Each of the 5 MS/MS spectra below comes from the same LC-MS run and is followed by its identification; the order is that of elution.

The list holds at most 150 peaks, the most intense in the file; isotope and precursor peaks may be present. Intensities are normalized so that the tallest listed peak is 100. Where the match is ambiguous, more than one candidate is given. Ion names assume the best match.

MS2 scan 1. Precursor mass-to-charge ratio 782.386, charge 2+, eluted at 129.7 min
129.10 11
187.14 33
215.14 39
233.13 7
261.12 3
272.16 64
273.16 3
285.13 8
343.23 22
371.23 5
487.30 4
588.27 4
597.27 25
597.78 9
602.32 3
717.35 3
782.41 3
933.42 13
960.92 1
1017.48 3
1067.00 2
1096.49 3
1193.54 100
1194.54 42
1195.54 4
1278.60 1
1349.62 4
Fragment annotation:
487.30  y5
602.32  y6 +D
717.35  y7 +D
933.42  y9 +TD
1096.49  y10 +Y
1193.54  y11 +P
597.27  y11^2
215.14  b2 +TL
272.16  b3 +G
371.23  b4 +V
588.27  y11-H2O^2
187.14  a2
343.23  a4
233.13  internal-PY-CO
261.12  internal-PY
273.16  b3 iso1
597.78  y11^2 iso1
1194.54  y11 iso1
1195.54  y11 iso2
Hits:
1. TLGVPYTDDDIAGAR	99%
Intensity explained: 92% | Order not shown by the fragments: T1-L2, T7-D8, I11-R15

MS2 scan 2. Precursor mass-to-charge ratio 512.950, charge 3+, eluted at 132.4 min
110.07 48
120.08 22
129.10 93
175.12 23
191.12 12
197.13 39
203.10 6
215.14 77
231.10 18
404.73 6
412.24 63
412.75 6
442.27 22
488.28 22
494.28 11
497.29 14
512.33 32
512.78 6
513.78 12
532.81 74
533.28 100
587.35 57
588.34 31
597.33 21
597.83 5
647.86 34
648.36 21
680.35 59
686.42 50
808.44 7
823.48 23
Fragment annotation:
175.12  y1 +R
488.28  y4 +ALE
587.35  y5 +V
686.42  y6 +V
823.48  y7 +H
412.24  y7^2
497.29  y9^2 +GL
532.81  y10^2 +A
597.33  y11^2 +E
647.86  y12^2 +T
215.14  a2
203.10  internal-TE-CO
231.10  internal-TE
110.07  imm. H
412.75  y7^2 iso1
597.83  y11^2 iso1
Hits:
1. ELTEAGLHVVALER	99%
Intensity explained: 53% | Order not shown by the fragments: E1-L2, G6-L7, A11-E13

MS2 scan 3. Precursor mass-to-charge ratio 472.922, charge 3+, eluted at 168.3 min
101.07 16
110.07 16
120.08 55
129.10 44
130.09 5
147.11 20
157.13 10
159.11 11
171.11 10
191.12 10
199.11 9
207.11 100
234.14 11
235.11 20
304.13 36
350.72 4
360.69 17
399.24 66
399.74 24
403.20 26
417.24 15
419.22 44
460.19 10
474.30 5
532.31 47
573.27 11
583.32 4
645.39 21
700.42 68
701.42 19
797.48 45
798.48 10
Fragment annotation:
147.11  y1 +K
234.14  y2 +S
419.22  y4 +GQ
532.31  y5 +L
645.39  y6 +L
460.19  b4
573.27  b5 +L
129.10  y1-H2O
130.09  y1-NH3
101.07  imm. Q
Hits:
1. MQEALAQLLGQSK	99%
Intensity explained: 28% | Order not shown by the fragments: M1-A4, A6-Q7, G10-Q11

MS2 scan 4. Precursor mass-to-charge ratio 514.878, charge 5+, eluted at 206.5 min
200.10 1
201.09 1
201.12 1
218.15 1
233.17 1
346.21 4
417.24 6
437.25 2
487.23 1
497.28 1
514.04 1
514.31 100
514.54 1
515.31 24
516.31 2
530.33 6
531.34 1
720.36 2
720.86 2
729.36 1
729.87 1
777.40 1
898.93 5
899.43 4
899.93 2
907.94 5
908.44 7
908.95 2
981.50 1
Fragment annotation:
218.15  y2 +AK
346.21  y4 +GA
417.24  y5 +A
530.33  y6 +L
729.36  b12^2
907.94  b15^2 +LED
201.12  y2-NH3
720.36  b12-H2O^2
720.86  b12-NH3^2
898.93  b15-H2O^2
200.10  internal-AGA
531.34  y6 iso1
729.87  b12^2 iso1
899.43  b15-H2O^2 iso1
899.93  b15-H2O^2 iso2
908.44  b15^2 iso1
908.95  b15^2 iso2
Hits:
1. EYYHQLIARPADLEDILLAGAAK	90%
Intensity explained: 28% | Order not shown by the fragments: E1-D12, L13-D15, G20-A21, A22-K23

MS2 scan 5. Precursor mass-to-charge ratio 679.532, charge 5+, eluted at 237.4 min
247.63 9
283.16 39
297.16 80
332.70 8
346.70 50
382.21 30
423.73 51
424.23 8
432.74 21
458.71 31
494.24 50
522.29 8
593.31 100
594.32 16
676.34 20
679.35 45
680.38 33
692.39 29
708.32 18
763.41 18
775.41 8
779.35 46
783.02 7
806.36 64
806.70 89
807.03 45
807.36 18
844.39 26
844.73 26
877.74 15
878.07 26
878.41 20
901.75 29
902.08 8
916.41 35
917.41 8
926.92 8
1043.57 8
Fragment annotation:
708.32  y5
779.35  y6 +A
916.41  y7 +H
458.71  y7^2
806.36  y21^3
877.74  y23^3 +TL
494.24  b4
247.63  b4^2
593.31  b5 +V
297.16  b5^2
692.39  b6 +V
346.70  b6^2
763.41  b7 +A
382.21  b7^2
432.74  b8^2 +T
423.73  b8-H2O^2
424.23  b8-H2O^2 iso1
594.32  b5 iso1
806.70  y21^3 iso1
807.03  y21^3 iso2
878.07  y23^3 iso1
878.41  y23^3 iso2
917.41  y7 iso1
Hits:
1. ARHEVVATLADIEHSLFDEGSTVHALMC(+57.02)ER	90%
Intensity explained: 75% | Order not shown by the fragments: A1-E4, A10-V23, L26-R30

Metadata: The sample was prepared from Pseudomonas putida KT2440. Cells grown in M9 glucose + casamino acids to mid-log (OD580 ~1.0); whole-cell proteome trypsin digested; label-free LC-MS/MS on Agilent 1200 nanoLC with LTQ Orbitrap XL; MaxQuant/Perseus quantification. Conditions of this sample: strain: PaW85 (KT2440 isogenic); material: whole cells; genotype: wild type; medium: M9 glucose + casamino acids; time: mid-log phase. The protease used was trypsin. Data were collected on LTQ Orbitrap XL.